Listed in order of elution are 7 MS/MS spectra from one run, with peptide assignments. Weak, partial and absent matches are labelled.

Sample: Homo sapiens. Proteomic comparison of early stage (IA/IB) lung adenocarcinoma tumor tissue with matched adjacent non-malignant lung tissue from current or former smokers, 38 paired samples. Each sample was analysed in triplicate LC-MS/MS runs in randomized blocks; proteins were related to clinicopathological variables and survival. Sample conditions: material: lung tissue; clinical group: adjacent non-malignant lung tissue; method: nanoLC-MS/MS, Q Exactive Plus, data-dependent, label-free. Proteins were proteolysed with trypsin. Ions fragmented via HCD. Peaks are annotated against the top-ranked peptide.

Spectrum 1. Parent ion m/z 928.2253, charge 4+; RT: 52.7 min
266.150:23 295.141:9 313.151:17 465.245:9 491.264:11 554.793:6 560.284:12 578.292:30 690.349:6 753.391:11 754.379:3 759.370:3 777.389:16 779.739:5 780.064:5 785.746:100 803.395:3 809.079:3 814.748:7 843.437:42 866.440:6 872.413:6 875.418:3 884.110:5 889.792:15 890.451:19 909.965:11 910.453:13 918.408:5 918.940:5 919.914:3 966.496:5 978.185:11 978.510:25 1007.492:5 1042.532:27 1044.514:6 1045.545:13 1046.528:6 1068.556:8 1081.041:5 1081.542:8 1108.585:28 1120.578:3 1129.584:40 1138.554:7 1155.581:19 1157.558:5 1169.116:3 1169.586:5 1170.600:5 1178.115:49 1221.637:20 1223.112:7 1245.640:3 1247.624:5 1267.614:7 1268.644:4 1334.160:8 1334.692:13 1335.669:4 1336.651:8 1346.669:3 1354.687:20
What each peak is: 266.150 -> y7(3+); 1108.585 -> y10; 554.793 -> y10(2+); 1245.640 -> y11; 1346.669 -> y12; 866.440 -> y16(2+); 909.965 -> y17(2+); 966.496 -> y18(2+); 1045.545 -> y20(2+); 1081.041 -> y21(2+); 1129.584 -> y22(2+); 753.391 -> y22(3+); 1178.115 -> y23(2+); 785.746 -> y23(3+); 1221.637 -> y24(2+); 814.748 -> y24(3+); 1334.160 -> y26(2+); 889.792 -> y26(3+); 978.185 -> y29(3+); 1170.600 -> y35(3+); 465.245 -> b5; 690.349 -> b7; 777.389 -> b8; 1042.532 -> b11; 1354.687 -> b14; 1120.578 -> y22-H2O(2+); 1169.116 -> y23-H2O(2+); 1169.586 -> y23-NH3(2+); 759.370 -> b8-H2O; 1336.651 -> b14-H2O; 295.141 -> int PQS-H2O; 313.151 -> int PQS; 491.264 -> int PPAPQ; 578.292 -> int PPAPQS; 1081.542 -> y21(2+) 13C
Peptide: AQPPAPQSPPAPQSPPAGTLSGLSQTHPSQQHVGLSR isolated at M+1 (prob. 90%)
Intensity explained: 68%

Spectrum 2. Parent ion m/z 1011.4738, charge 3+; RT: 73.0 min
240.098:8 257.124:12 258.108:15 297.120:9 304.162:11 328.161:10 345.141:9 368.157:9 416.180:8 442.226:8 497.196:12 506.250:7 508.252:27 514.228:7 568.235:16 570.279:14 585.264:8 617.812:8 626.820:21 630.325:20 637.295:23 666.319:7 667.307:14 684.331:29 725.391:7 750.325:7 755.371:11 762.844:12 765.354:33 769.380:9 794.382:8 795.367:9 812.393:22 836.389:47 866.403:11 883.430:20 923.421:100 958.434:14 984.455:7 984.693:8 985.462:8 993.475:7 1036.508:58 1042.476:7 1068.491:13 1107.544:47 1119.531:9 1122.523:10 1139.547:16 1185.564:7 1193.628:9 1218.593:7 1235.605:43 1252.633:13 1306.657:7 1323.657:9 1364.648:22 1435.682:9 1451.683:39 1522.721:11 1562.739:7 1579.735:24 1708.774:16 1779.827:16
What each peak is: 304.162 -> y2; 508.252 -> y4; 637.295 -> y5; 765.354 -> y6; 836.389 -> y7; 923.421 -> y8; 1036.508 -> y9; 1107.544 -> y10; 1235.605 -> y11; 1364.648 -> y12; 1451.683 -> y13; 1522.721 -> y14; 1579.735 -> y15; 1708.774 -> y16; 1779.827 -> y17; 257.124 -> b2; 514.228 -> b5; 585.264 -> b6; 684.331 -> b7; 812.393 -> b8; 883.430 -> b9; 1139.547 -> b11; 1252.633 -> b12; 1323.657 -> b13; 240.098 -> b2-NH3; 297.120 -> b3-NH3; 368.157 -> b4-NH3; 497.196 -> b5-NH3; 568.235 -> b6-NH3; 666.319 -> b7-H2O; 667.307 -> b7-NH3; 794.382 -> b8-H2O; 795.367 -> b8-NH3; 866.403 -> b9-NH3; 993.475 -> b10-H2O; 1122.523 -> b11-NH3; 1435.682 -> b14-NH3; 258.108 -> int EQ; 328.161 -> int QAQ; 345.141 -> int SEQ; 416.180 -> int ASEQ
Peptide: QQGAEAVQAQQLAEGASEQALSAQEGFER isolated at M+1 (prob. 90%)
Intensity explained: 78%

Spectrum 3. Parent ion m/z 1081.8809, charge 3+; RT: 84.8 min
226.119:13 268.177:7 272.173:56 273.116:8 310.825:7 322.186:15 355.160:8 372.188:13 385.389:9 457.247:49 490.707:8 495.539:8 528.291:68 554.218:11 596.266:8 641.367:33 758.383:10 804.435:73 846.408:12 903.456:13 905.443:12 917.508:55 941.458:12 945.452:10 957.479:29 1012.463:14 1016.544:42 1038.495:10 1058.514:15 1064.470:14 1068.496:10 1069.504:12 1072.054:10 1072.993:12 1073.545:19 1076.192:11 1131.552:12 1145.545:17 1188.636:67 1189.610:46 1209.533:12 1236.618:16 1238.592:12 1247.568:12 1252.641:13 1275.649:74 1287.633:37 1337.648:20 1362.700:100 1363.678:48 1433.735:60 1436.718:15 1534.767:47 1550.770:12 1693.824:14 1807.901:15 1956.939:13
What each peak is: 272.173 -> y2; 457.247 -> y4; 528.291 -> y5; 641.367 -> y6; 804.435 -> y7; 917.508 -> y8; 1188.636 -> y11; 1275.649 -> y12; 1362.700 -> y13; 1433.735 -> y14; 1534.767 -> y15; 372.188 -> b3; 903.456 -> b8; 1016.544 -> b9; 1073.545 -> b10; 1236.618 -> b11; 1337.648 -> b12; 1436.718 -> b13; 1550.770 -> b14; 905.443 -> b17(2+); 226.119 -> b2-NH3; 355.160 -> b3-NH3; 846.408 -> b16-NH3(2+); 273.116 -> int NSA
Peptide: KNEPLASYLGYTVNSATASSGDVLYIAGQPR isolated at M+1 (prob. 80%); KNEPLASYLGYTVN(+0.98)SATASSGDVLYIAGQPR (prob. 10%)

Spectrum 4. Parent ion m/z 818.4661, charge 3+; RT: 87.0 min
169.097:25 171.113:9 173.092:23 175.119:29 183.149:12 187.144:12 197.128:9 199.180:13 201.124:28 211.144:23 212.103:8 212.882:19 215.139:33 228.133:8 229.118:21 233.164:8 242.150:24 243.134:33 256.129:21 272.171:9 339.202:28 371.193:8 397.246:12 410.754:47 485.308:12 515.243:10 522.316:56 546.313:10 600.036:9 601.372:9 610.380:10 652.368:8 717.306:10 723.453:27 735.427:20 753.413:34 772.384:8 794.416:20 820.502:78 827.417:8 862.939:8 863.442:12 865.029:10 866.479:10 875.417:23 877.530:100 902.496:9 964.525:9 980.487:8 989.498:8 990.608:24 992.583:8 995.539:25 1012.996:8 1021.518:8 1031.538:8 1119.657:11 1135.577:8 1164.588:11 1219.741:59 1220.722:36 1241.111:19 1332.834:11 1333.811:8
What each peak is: 175.119 -> y1; 272.171 -> y2; 723.453 -> y7; 820.502 -> y8; 410.754 -> y8(2+); 877.530 -> y9; 990.608 -> y10; 1119.657 -> y11; 243.134 -> b2; 753.413 -> b7; 995.539 -> b9; 215.139 -> a2; 339.202 -> int PLQ; 371.193 -> int LQE
Peptide: LEPDKGLLEPLQELGPPALVAPR isolated at M+1 (prob. 90%)
Intensity explained: 39%

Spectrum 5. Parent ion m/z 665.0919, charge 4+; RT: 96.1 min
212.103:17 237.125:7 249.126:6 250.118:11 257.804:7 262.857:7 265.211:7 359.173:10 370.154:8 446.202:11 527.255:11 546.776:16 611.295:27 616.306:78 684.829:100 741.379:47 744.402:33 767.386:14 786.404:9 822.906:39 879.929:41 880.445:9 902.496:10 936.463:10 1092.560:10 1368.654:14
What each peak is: 616.306 -> y6; 744.402 -> y7; 546.776 -> y10(2+); 611.295 -> y11(2+); 1368.654 -> y12; 684.829 -> y12(2+); 741.379 -> y13(2+); 822.906 -> y14(2+); 879.929 -> y15(2+); 936.463 -> y16(2+)
Peptide: GGNTLTGLALNYIFENSFKPEAGSR isolated at M+1 (prob. 85%)
Intensity explained: 72%

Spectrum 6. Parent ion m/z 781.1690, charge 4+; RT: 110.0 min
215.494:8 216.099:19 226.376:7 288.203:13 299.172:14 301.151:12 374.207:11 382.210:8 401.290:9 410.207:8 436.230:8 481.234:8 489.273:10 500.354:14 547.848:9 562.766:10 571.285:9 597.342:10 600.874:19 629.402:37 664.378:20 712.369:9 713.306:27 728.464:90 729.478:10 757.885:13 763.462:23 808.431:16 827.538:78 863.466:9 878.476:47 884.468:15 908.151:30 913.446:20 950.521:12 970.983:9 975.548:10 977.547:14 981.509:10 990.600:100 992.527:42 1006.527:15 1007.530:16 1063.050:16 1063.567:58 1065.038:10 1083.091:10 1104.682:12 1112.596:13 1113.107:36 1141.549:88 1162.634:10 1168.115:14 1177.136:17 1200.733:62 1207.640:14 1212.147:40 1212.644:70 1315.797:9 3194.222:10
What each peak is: 664.378 -> y5; 878.476 -> y7; 977.547 -> y8; 489.273 -> y8(2+); 1207.640 -> y10; 970.983 -> y16(2+); 1006.527 -> y17(2+); 1063.050 -> y18(2+); 1112.596 -> y19(2+); 1212.147 -> y21(2+); 808.431 -> y21(3+); 950.521 -> y25(3+); 712.369 -> y12-H2O(2+); 1168.115 -> y20-NH3(2+); 382.210 -> b4-H2O; 1063.567 -> b20-H2O(2+); 1113.107 -> b21-H2O(2+); 299.172 -> int ANI; 1212.644 -> y21(2+) 13C
Peptide: LASQANIAQVLAELKEYATEVDVDFVRK isolated at M+1 (prob. 85%)
Intensity explained: 32%

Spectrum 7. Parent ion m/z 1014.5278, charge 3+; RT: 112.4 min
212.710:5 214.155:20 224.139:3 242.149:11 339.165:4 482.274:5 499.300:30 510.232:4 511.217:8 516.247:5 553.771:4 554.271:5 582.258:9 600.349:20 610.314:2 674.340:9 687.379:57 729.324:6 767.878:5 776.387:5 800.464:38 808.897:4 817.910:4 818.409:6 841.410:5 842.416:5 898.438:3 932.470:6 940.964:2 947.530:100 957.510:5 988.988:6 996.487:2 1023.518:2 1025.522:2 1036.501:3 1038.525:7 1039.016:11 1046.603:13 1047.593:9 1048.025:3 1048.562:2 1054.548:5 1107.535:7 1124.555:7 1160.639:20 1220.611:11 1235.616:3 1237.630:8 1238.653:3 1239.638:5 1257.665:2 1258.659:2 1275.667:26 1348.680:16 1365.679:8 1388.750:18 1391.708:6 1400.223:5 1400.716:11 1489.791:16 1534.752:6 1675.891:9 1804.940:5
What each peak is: 499.300 -> y4; 600.349 -> y5; 687.379 -> y6; 800.464 -> y7; 947.530 -> y8; 1046.603 -> y9; 1160.639 -> y10; 1275.667 -> y11; 1388.750 -> y12; 1489.791 -> y13; 1675.891 -> y14; 1400.223 -> y25(2+); 242.149 -> b2; 1124.555 -> b11; 1237.630 -> b12; 1365.679 -> b13; 776.387 -> b14(2+); 940.964 -> b17(2+); 482.274 -> y4-NH3; 1257.665 -> y11-H2O; 1258.659 -> y11-NH3; 1054.548 -> y18-NH3(2+); 1391.708 -> y25-NH3(2+); 224.139 -> b2-H2O; 339.165 -> b3-NH3; 510.232 -> b5-H2O; 511.217 -> b5-NH3; 582.258 -> b6-NH3; 729.324 -> b7-NH3; 841.410 -> b8-H2O; 842.416 -> b8-NH3; 898.438 -> b9-H2O; 1036.501 -> b10-NH3; 1107.535 -> b11-NH3; 553.771 -> b11-H2O(2+); 554.271 -> b11-NH3(2+); 1220.611 -> b12-NH3; 610.314 -> b12-H2O(2+); 1348.680 -> b13-NH3; 674.340 -> b13-H2O(2+); 1534.752 -> b14-NH3; 767.878 -> b14-NH3(2+); 817.910 -> b15-H2O(2+); 818.409 -> b15-NH3(2+); 932.470 -> b17-NH3(2+); 988.988 -> b18-H2O(2+); 1038.525 -> b19-H2O(2+); 1039.016 -> b19-NH3(2+); 214.155 -> a2; 516.247 -> int WTLD; 1400.716 -> y25(2+) 13C
Peptide: QLNGDAFIGHALQWTLDNVFLSTPNLR isolated at M+1 (prob. 90%)
Intensity explained: 92%